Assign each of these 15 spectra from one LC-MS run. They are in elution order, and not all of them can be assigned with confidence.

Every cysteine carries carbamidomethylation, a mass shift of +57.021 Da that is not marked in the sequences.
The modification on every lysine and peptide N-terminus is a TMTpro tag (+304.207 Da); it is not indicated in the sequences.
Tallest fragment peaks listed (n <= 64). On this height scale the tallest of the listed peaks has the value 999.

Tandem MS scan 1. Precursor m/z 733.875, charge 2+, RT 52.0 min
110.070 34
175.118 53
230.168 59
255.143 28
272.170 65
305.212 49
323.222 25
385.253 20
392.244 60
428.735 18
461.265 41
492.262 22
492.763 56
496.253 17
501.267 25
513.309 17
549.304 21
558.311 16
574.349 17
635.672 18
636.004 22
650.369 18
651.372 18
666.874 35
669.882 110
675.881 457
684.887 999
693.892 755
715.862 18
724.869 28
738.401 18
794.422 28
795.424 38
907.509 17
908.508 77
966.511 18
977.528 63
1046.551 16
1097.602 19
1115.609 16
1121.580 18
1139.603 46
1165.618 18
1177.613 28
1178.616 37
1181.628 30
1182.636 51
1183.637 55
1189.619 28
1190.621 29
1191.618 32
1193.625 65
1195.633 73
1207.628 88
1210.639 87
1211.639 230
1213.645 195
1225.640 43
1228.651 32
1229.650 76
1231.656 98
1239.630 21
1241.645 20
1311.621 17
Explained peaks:
m/z 908.508: y_8 M+1
m/z 272.170: y_2
m/z 392.244: b_1
m/z 492.763: b_7-H3PO4^2 M+1
m/z 175.118: y_1
m/z 305.212: whole tag
m/z 461.265: b_2-H3PO4
m/z 795.424: y_7 M+1
m/z 110.070: Imm-H
m/z 255.143: y_2-NH3
m/z 794.422: y_7
m/z 492.262: b_7-H3PO4^2
m/z 385.253: y_3
m/z 651.372: y_5 M+1
m/z 650.369: y_5
m/z 574.349: b_3-H3PO4
m/z 907.509: y_8
m/z 513.309: y_4
Top candidate: SS(ph)LGSHQLPR with an M+1 precursor
Confidence: 0.80
Other candidates: S(ph)SLGSHQLPR with an M+1 precursor - 0.10

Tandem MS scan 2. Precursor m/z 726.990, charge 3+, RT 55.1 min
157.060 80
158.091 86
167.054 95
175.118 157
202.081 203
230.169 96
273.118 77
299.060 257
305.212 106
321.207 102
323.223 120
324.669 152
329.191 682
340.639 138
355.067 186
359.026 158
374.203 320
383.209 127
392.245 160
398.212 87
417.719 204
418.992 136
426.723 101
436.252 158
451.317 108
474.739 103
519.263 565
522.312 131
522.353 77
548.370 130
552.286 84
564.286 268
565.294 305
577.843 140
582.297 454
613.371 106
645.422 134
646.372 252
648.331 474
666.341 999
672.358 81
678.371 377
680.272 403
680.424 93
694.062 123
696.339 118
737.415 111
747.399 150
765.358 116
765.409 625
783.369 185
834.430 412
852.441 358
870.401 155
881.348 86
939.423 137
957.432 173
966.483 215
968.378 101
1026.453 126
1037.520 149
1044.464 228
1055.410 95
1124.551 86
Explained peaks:
m/z 666.341: b_3
m/z 329.191: y_3
m/z 765.409: b_4
m/z 648.331: b_3-H2O
m/z 582.297: y_6-H3PO4
m/z 834.430: b_5-H2O
m/z 680.272: y_6
m/z 852.441: b_5
m/z 565.294: b_2
m/z 1044.464: y_11-H3PO4
m/z 966.483: b_6
m/z 202.081: internal-SN
m/z 783.369: y_8-H3PO4
m/z 957.432: y_10-H3PO4
m/z 436.252: b_1
m/z 175.118: y_1
m/z 870.401: y_9-H3PO4
m/z 747.399: b_4-H2O
m/z 1037.520: b_7
m/z 340.639: y_6^2
m/z 696.339: y_7-H3PO4
m/z 737.415: a_4
m/z 305.212: whole tag
m/z 968.378: y_9
m/z 1055.410: y_10
m/z 398.212: y_4-H3PO4
m/z 1124.551: b_8
m/z 158.091: y_1-NH3
m/z 881.348: y_8
m/z 273.118: internal-SNA
Top candidate: METVSNASSSSNPSS(ph)PGR
Confidence: 0.98
Elemental formula: C77[13C]7H141N24[15N]2O37PS
Calculated monoisotopic mass: 2177.9585 Da
Cleavages seen: 13 of 17

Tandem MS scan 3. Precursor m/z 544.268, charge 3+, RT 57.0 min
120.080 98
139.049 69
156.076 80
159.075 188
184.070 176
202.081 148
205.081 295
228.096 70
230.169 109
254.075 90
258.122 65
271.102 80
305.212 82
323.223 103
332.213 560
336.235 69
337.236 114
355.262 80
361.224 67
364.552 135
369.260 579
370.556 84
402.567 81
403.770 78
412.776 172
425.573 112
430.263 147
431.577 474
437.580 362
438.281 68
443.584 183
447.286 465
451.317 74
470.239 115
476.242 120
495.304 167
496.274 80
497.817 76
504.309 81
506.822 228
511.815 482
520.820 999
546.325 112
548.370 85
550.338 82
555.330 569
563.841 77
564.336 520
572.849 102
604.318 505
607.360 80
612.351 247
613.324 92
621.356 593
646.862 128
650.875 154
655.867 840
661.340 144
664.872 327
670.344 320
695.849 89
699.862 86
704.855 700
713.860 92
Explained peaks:
m/z 520.820: b_4-H3PO4^2
m/z 704.855: b_7-H2O^2
m/z 621.356: b_6-H3PO4^2
m/z 369.260: b_1^2
m/z 564.336: b_5-H3PO4^2
m/z 604.318: b_5-H2O^2
m/z 447.286: b_3-H3PO4^2
m/z 664.872: b_7-H3PO4^2
m/z 670.344: b_6^2
m/z 205.081: y_2
m/z 159.075: internal-SA
m/z 184.070: internal-SN-H2O
m/z 412.776: b_2^2
m/z 202.081: internal-SN
m/z 661.340: b_6-H2O^2
m/z 120.080: Imm-F
m/z 713.860: b_7^2
m/z 613.324: b_5^2
m/z 305.212: whole tag
m/z 496.274: b_3^2
m/z 403.770: b_2-H2O^2
Top candidate: KSS(ph)FSNSAD
Confidence: 0.85
Other candidates: KS(ph)SFSNSAD - 0.10
Elemental formula: C54[13C]14H110N13[15N]4O26P
Calculated monoisotopic mass: 1629.7897 Da
Cleavages seen: 6 of 8

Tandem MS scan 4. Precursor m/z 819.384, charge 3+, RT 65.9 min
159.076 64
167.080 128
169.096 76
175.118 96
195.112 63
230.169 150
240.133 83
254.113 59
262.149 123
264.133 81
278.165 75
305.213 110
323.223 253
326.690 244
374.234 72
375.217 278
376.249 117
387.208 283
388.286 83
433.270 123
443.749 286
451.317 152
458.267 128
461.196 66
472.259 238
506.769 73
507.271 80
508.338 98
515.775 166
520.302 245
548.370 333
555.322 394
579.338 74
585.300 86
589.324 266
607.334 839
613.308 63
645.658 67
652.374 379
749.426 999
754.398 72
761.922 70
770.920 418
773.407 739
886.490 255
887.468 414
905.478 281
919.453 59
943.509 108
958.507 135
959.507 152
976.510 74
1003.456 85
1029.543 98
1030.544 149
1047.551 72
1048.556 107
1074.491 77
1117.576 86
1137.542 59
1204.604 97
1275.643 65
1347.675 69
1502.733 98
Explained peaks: no assignments
Top candidate: unassigned

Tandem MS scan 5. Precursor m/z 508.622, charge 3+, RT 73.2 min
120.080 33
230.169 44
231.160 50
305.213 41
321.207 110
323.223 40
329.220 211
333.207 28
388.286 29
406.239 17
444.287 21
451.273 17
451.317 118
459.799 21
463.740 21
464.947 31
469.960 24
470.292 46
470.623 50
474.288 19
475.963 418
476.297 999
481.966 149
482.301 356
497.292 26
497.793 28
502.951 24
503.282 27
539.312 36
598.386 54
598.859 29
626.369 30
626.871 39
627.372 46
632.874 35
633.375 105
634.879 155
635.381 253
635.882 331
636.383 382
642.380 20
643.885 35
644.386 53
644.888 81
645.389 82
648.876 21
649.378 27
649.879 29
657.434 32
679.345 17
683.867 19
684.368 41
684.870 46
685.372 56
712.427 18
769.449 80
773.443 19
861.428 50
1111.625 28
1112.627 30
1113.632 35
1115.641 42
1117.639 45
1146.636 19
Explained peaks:
m/z 475.963: precursor-H3PO4^3
m/z 329.220: b_3-H3PO4^2
m/z 451.317: y_1
m/z 769.449: y_4
m/z 598.386: y_2
m/z 231.160: b_1^2
m/z 305.213: whole tag
m/z 120.080: Imm-F
m/z 657.434: b_3-H3PO4
m/z 503.282: precursor-NH3^3 M+1
m/z 502.951: precursor-NH3^3
m/z 463.740: b_5^2
m/z 712.427: y_3
Top candidate: RLT(ph)GNFK
Confidence: 0.85
Other candidates: something unlisted - 0.15
Elemental formula: C53[13C]14H113N14[15N]4O19P
Calculated monoisotopic mass: 1522.8518 Da
Cleavages seen: 5 of 6

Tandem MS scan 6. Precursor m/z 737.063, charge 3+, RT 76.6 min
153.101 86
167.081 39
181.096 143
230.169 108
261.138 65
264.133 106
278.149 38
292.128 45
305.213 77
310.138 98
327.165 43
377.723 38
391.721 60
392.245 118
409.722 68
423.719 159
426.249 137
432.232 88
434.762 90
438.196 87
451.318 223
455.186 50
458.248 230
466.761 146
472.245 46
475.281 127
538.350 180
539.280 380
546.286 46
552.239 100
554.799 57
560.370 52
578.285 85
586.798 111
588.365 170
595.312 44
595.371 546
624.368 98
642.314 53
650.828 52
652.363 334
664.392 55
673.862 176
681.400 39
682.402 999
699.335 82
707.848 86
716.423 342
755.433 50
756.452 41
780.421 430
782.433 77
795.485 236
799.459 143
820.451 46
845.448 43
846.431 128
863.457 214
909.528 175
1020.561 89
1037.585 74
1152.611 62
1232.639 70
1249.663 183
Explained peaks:
m/z 682.402: y_4
m/z 595.371: y_3
m/z 780.421: b_4
m/z 539.280: b_2
m/z 716.423: b_4-CH4SO
m/z 652.363: b_3
m/z 795.485: y_5
m/z 451.318: y_1
m/z 863.457: b_5
m/z 1249.663: y_9
m/z 538.350: y_2
m/z 673.862: y_10^2
m/z 909.528: y_6
m/z 588.365: b_3-CH4SO
m/z 799.459: b_5-CH4SO
m/z 181.096: internal-T(-h2o)P
m/z 846.431: b_5-NH3
m/z 475.281: b_2-CH4SO
m/z 392.245: b_1
m/z 552.239: internal-PPDQN
m/z 624.368: a_3
m/z 310.138: internal-PPD
m/z 1020.561: y_7-NH3
m/z 438.196: internal-PPDQ
m/z 153.101: internal-T(-h2o)P-CO
m/z 305.213: whole tag
m/z 1037.585: y_7
m/z 1232.639: y_9-NH3
m/z 1152.611: y_8
m/z 664.392: y_4-H2O
m/z 455.186: internal-PDQN
m/z 845.448: b_5-H2O
m/z 278.149: internal-T(-h2o)PP
Top candidate: SM(ox)LQT(-h2o)PPDQNLSGSK
Confidence: 0.90
Elemental formula: C82[13C]14H159N21[15N]4O31S
Calculated monoisotopic mass: 2208.1706 Da
Cleavages seen: 14 of 14

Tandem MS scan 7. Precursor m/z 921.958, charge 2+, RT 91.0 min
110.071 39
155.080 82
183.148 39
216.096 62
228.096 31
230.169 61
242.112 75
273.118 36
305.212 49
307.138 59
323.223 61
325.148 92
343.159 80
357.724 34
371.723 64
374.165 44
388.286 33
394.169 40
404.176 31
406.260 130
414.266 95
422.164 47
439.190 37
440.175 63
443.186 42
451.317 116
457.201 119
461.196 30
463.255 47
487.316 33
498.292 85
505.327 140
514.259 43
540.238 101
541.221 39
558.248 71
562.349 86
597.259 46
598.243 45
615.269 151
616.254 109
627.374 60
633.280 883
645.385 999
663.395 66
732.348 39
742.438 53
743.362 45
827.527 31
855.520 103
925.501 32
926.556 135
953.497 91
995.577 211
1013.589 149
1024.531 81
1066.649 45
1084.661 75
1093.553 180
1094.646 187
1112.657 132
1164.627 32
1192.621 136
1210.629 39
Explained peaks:
m/z 645.385: b_4-H3PO4
m/z 633.280: y_7
m/z 1093.553: b_8-H2O
m/z 615.269: y_7-H2O
m/z 1013.589: b_8-H3PO4
m/z 505.327: b_2
m/z 1192.621: b_9-H2O
m/z 926.556: b_7-H3PO4
m/z 1112.657: b_9-H3PO4
m/z 406.260: b_1
m/z 457.201: internal-PGSTN
m/z 616.254: y_7-NH3
m/z 855.520: b_6-H3PO4
m/z 953.497: b_6
m/z 562.349: b_3
m/z 155.080: internal-PG
m/z 1024.531: b_7
m/z 343.159: internal-PGST
m/z 242.112: internal-PGS
m/z 558.248: internal-PGSTNT
m/z 216.096: internal-TN
m/z 742.438: b_5-H3PO4
m/z 305.212: whole tag
m/z 743.362: b_4
m/z 374.165: y_4-H2O
m/z 732.348: y_8
m/z 1210.629: b_9
m/z 273.118: y_3-H2O
m/z 487.316: b_2-H2O
m/z 925.501: a_6
m/z 404.176: internal-STNT
m/z 461.196: y_5-H2O
Top candidate: TVGT(ph)PIASVPGSTNTG
Confidence: 0.99
Elemental formula: C69[13C]7H129N18[15N]2O30P
Calculated monoisotopic mass: 1841.9097 Da
Cleavages seen: 8 of 15

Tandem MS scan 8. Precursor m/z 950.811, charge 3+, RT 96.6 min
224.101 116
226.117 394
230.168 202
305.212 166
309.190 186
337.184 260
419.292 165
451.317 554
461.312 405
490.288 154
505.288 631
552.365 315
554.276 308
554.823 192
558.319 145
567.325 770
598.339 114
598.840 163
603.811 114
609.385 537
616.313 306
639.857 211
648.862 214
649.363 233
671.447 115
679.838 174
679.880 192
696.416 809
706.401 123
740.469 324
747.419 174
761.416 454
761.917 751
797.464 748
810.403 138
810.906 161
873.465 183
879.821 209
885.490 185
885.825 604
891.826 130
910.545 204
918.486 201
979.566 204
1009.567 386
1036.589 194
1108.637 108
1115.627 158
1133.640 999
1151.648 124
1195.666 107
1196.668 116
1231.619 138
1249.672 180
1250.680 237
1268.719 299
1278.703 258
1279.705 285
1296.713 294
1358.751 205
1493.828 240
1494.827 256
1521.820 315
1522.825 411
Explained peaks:
m/z 1133.640: y_9-H3PO4
m/z 696.416: y_4
m/z 567.325: y_9-H3PO4^2
m/z 761.917: b_12-H3PO4^2 M+1
m/z 797.464: y_5
m/z 505.288: b_7-H3PO4^2
m/z 451.317: y_1
m/z 609.385: y_3
m/z 761.416: b_12-H3PO4^2
m/z 1522.825: b_12-H3PO4 M+1
m/z 461.312: b_1
m/z 226.117: internal-PQ
m/z 1009.567: b_7-H3PO4
m/z 740.469: b_4-H3PO4
m/z 1521.820: b_12-H3PO4
m/z 552.365: y_2
m/z 554.276: b_7^2
m/z 616.313: y_9^2
m/z 1296.713: b_10-H3PO4
m/z 649.363: b_10-H3PO4^2 M+1
m/z 648.862: b_10-H3PO4^2
m/z 1358.751: y_11-H3PO4
m/z 910.545: y_6
m/z 979.566: y_7-H3PO4
m/z 1036.589: y_8-H3PO4
m/z 554.823: b_8-H3PO4^2
m/z 679.880: y_11-H3PO4^2
m/z 305.212: whole tag
m/z 598.840: b_9-H3PO4^2 M+1
m/z 810.906: b_12^2 M+1
m/z 490.288: y_7-H3PO4^2
m/z 810.403: b_12^2
m/z 1231.619: y_9
m/z 1196.668: b_9-H3PO4 M+1
m/z 671.447: b_3
m/z 598.339: b_9-H3PO4^2
m/z 603.811: b_8^2
m/z 1108.637: b_8-H3PO4
m/z 1195.666: b_9-H3PO4
Top candidate: RPLS(ph)GPDVSTPQPGS(ph)LTSGTK
Confidence: 0.90
Elemental formula: C104[13C]14H200N28[15N]4O44P2
Calculated monoisotopic mass: 2849.4223 Da
Cleavages seen: 11 of 20

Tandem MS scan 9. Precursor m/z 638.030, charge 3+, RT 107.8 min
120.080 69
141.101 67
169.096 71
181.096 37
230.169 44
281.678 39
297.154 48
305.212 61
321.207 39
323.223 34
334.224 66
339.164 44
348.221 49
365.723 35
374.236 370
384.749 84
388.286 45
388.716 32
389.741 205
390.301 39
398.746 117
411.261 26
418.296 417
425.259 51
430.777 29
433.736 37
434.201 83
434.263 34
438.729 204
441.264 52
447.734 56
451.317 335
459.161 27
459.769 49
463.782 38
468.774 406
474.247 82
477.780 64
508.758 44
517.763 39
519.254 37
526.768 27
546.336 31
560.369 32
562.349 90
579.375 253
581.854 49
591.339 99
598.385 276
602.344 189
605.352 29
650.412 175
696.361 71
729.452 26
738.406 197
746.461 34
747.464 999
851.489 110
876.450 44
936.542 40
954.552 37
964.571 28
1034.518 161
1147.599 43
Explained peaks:
m/z 747.464: y_4
m/z 418.296: b_1
m/z 374.236: y_4^2
m/z 451.317: y_1
m/z 598.385: b_3-H3PO4
m/z 579.375: y_2
m/z 650.412: y_3
m/z 1034.518: b_7-H2O
m/z 562.349: y_2-NH3
m/z 169.096: internal-PA
m/z 696.361: b_3
m/z 141.101: internal-PA-CO
m/z 305.212: whole tag
m/z 297.154: internal-PAQ
m/z 876.450: b_5-H2O
m/z 1147.599: b_8-H2O
m/z 390.301: a_1
m/z 281.678: y_2-NH3^2
m/z 954.552: b_7-H3PO4
m/z 365.723: y_4-NH3^2
m/z 430.777: y_5^2
m/z 729.452: y_4-H2O
Top candidate: LPT(ph)PTASLPAQK
Confidence: 0.99
Elemental formula: C71[13C]14H145N16[15N]4O26P
Calculated monoisotopic mass: 1911.0728 Da
Cleavages seen: 7 of 11

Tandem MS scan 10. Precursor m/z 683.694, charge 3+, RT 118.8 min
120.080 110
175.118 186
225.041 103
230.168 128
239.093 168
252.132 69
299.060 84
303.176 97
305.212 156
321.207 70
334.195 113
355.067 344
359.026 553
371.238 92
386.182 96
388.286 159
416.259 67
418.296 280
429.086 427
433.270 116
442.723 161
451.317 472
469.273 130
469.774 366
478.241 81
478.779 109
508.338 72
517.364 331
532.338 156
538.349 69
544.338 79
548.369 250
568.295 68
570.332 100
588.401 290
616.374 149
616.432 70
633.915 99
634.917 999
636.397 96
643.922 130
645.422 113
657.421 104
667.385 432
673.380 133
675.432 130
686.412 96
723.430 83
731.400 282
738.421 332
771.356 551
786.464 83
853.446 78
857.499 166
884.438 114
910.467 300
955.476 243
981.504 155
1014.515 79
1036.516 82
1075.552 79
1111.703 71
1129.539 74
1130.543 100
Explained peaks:
m/z 771.356: b_4
m/z 667.385: y_7
m/z 738.421: y_8
m/z 910.467: y_10
m/z 955.476: b_6
m/z 175.118: y_1
m/z 857.499: b_6-H3PO4
m/z 305.212: whole tag
m/z 981.504: y_11
m/z 673.380: b_4-H3PO4
m/z 884.438: b_5
m/z 334.195: y_7^2
m/z 570.332: y_6
m/z 303.176: y_3
m/z 786.464: b_5-H3PO4
m/z 544.338: b_3-H3PO4
m/z 853.446: y_9
Top candidate: AS(ph)VELALAGDAPPAVGAR
Confidence: 0.95
Elemental formula: C80[13C]7H147N22[15N]2O30P
Calculated monoisotopic mass: 2048.0628 Da
Cleavages seen: 11 of 17

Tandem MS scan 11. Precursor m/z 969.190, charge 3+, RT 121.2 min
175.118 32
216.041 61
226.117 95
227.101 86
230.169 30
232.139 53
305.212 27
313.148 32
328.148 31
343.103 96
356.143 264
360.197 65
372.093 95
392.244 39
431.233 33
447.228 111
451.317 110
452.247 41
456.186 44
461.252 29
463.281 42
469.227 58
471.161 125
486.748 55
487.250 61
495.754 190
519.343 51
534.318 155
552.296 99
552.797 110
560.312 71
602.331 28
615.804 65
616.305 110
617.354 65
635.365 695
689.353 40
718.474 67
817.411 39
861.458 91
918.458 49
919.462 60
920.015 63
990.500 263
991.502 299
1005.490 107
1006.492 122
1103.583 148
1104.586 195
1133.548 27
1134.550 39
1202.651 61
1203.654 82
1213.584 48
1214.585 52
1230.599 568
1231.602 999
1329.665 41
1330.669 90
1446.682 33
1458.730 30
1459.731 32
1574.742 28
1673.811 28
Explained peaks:
m/z 452.247: b_1
m/z 392.244: y_6^2
m/z 175.118: y_1
m/z 305.212: whole tag
Top candidate: M(ox)AGLEPALRPASPSEPPTAQRRPR
Confidence: 0.15
Other candidates: TIPM(ox)SAIITQAGATGVTSS(ph)PGIK - 0.15; TIPM(ox)SAIITQAGATGVTS(ph)SPGIK - 0.05; something unlisted - 0.65

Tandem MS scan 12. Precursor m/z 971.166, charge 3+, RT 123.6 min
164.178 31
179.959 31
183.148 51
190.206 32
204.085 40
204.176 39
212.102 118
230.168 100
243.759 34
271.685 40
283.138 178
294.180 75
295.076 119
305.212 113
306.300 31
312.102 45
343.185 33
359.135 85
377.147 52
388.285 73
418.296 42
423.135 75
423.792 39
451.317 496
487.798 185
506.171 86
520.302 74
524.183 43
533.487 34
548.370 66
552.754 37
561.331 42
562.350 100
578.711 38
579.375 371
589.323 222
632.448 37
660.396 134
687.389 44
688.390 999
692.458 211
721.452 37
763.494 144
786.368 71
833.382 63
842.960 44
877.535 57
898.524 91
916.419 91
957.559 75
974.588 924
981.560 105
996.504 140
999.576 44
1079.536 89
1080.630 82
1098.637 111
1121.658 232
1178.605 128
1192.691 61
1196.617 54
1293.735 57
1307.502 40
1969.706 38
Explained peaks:
m/z 688.390: b_4-H3PO4
m/z 974.588: y_6
m/z 451.317: y_1
m/z 579.375: y_2
m/z 589.323: b_3-H3PO4
m/z 692.458: y_3
m/z 487.798: y_6^2
m/z 283.138: internal-PNA
m/z 763.494: y_4
m/z 996.504: b_6
m/z 1178.605: b_8-H2O
m/z 212.102: internal-PN
m/z 305.212: whole tag
m/z 1098.637: b_8-H3PO4
m/z 562.350: y_2-NH3
m/z 898.524: b_6-H3PO4
m/z 1079.536: b_7-H2O
m/z 359.135: internal-M(ox)QT-H2O
m/z 957.559: y_6-NH3
m/z 520.302: b_2
m/z 786.368: b_4
m/z 877.535: y_5
m/z 1196.617: b_8
m/z 377.147: internal-M(ox)QT
m/z 999.576: b_7-H3PO4
Top candidate: SQS(ph)VPLTVMM(ox)QTAYPNALQK
Confidence: 0.60
Other candidates: SQS(ph)VPLTVM(ox)MQTAYPNALQK - 0.40

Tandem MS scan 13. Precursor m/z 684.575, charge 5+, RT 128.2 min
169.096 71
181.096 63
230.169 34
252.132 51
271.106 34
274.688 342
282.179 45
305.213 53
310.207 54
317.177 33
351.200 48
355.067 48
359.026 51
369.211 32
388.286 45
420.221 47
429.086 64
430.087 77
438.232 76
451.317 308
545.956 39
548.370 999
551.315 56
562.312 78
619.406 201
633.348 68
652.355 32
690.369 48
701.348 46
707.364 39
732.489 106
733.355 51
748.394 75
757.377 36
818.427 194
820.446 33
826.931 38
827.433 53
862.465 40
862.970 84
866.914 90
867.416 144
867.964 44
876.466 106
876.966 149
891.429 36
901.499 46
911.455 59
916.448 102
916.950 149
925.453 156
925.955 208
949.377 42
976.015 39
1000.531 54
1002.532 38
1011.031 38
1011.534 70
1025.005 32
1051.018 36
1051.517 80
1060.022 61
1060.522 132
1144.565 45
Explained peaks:
m/z 548.370: y_2
m/z 274.688: y_2^2
m/z 451.317: y_1
m/z 925.955: b_14^2 M+1
m/z 619.406: y_3
m/z 818.427: b_5
m/z 925.453: b_14^2
m/z 916.950: b_14-H2O^2 M+1
m/z 876.966: b_14-H3PO4^2 M+1
m/z 867.416: b_13-H2O^2 M+1
m/z 1060.522: b_17^2 M+1
m/z 732.489: y_4
m/z 876.466: b_14-H3PO4^2
m/z 916.448: b_14-H2O^2
m/z 866.914: b_13-H2O^2
m/z 1051.517: b_17-NH3^2
m/z 562.312: b_2
m/z 438.232: internal-PTAPA
m/z 169.096: internal-AP
m/z 1011.534: b_17-H3PO4^2 M+1
m/z 633.348: b_3
m/z 1060.022: b_17^2
m/z 551.315: internal-PTAPAL
m/z 310.207: y_3^2
m/z 1000.531: b_7-H3PO4
m/z 305.213: whole tag
m/z 827.433: b_13-H3PO4^2 M+1
m/z 733.355: b_10^2
m/z 690.369: b_4
m/z 282.179: internal-PAL
m/z 826.931: b_13-H3PO4^2
m/z 1011.031: b_17-H3PO4^2
m/z 1051.018: b_17-H2O^2
m/z 369.211: internal-VPTA
Top candidate: QEAGQIS(ph)PNRPTSVPTAPALSSIIAPK
Confidence: 0.95
Elemental formula: C135[13C]14H251N36[15N]4O48P
Calculated monoisotopic mass: 3417.8518 Da
Cleavages seen: 11 of 26

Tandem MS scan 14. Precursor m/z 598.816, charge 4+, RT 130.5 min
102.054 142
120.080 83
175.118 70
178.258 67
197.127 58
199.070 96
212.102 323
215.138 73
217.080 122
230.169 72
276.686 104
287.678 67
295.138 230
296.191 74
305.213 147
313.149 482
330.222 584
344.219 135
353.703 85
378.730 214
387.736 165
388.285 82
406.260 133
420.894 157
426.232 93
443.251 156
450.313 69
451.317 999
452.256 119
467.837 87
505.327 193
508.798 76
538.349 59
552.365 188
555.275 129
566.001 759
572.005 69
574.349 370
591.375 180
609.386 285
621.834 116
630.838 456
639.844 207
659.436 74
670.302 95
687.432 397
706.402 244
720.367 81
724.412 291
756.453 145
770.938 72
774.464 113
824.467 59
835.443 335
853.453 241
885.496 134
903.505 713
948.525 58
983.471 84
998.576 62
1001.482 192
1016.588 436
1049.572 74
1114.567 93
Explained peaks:
m/z 451.317: y_1
m/z 903.505: b_6-H3PO4
m/z 313.149: internal-PNT
m/z 630.838: y_9-H2O^2
m/z 1016.588: b_7-H3PO4
m/z 687.432: b_4-H3PO4
m/z 574.349: b_3-H3PO4
m/z 835.443: y_5-H2O
m/z 212.102: internal-PN
m/z 724.412: y_4
m/z 609.386: y_3
m/z 706.402: y_4-H2O
m/z 853.453: y_5
m/z 295.138: internal-PNT-H2O
m/z 639.844: y_9^2
m/z 505.327: b_2
m/z 1001.482: b_6
m/z 552.365: y_2
m/z 591.375: y_3-H2O
m/z 443.251: internal-ISEI
m/z 305.213: whole tag
m/z 102.054: Imm-E
m/z 406.260: b_1
m/z 555.275: internal-PNTLE
m/z 217.080: internal-SE
m/z 774.464: b_5-H3PO4
m/z 276.686: y_2^2
m/z 199.070: internal-SE-H2O
m/z 670.302: internal-PNTLED
m/z 426.232: internal-IPNT
m/z 1114.567: b_7
m/z 353.703: y_4-H2O^2
m/z 983.471: b_6-H2O
m/z 296.191: y_3-H2O^2
m/z 1049.572: y_7-H2O
m/z 215.138: internal-TL
m/z 948.525: y_6-H2O
m/z 197.127: internal-TL-H2O
Top candidate: TVS(ph)ISEIPNTLEDGTK
Confidence: 0.99
Elemental formula: C88[13C]14H173N20[15N]4O38P
Calculated monoisotopic mass: 2391.2431 Da
Cleavages seen: 9 of 15

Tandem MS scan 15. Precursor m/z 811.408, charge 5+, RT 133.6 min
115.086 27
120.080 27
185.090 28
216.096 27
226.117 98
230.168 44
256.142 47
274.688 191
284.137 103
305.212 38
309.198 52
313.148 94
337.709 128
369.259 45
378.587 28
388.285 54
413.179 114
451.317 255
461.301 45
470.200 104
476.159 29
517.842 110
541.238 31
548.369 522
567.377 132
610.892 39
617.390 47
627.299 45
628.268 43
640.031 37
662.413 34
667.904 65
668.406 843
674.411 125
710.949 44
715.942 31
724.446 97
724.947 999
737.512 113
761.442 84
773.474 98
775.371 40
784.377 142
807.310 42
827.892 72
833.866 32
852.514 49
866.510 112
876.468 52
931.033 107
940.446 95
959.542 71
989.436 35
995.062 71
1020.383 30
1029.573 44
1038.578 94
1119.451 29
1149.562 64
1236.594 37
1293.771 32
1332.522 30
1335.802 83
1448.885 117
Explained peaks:
m/z 724.947: b_8^2
m/z 668.406: b_7^2
m/z 548.369: y_2
m/z 451.317: y_1
m/z 274.688: y_2^2
m/z 784.377: y_13-H3PO4^2
m/z 567.377: b_5^2
m/z 337.709: y_4-H3PO4^2
m/z 674.411: y_4-H3PO4
m/z 1448.885: b_8
m/z 413.179: internal-PWE
m/z 737.512: b_1
m/z 866.510: b_10^2
m/z 517.842: b_4^2
m/z 931.033: b_11^2
m/z 470.200: internal-PWEG
m/z 284.137: internal-PW
m/z 773.474: b_9^2
m/z 226.117: internal-PQ
m/z 940.446: y_16-H3PO4^2
m/z 1038.578: b_14^2
m/z 313.148: internal-SPQ
m/z 761.442: y_5-H3PO4
m/z 1335.802: b_7
m/z 827.892: y_14-H3PO4^2
m/z 959.542: b_12^2
m/z 995.062: b_13^2
m/z 1149.562: y_9-H3PO4
m/z 309.198: y_3-H3PO4^2
m/z 876.468: y_6-H3PO4
m/z 256.142: internal-PW-CO
m/z 617.390: y_3-H3PO4
m/z 369.259: b_1^2
m/z 461.301: b_3^2
m/z 1029.573: b_14-H2O^2
m/z 628.268: internal-PWEGAS
m/z 610.892: b_6^2
m/z 305.212: whole tag
m/z 1236.594: y_10-H3PO4
m/z 989.436: y_16^2
m/z 541.238: internal-PWEGA
m/z 715.942: b_8-H2O^2
m/z 185.090: internal-PS
m/z 120.080: Imm-F
m/z 216.096: internal-QS
Top candidate: KPSLVSDLPWEGASPQSPSFSGSEDSGS(ph)PK
Confidence: 0.99
Elemental formula: C157[13C]21H278N37[15N]6O61P
Calculated monoisotopic mass: 4052.0238 Da
Cleavages seen: 15 of 29

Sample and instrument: The sample: fraction: 6. The proteins were cleaved with trypsin. Fragmentation | HCD.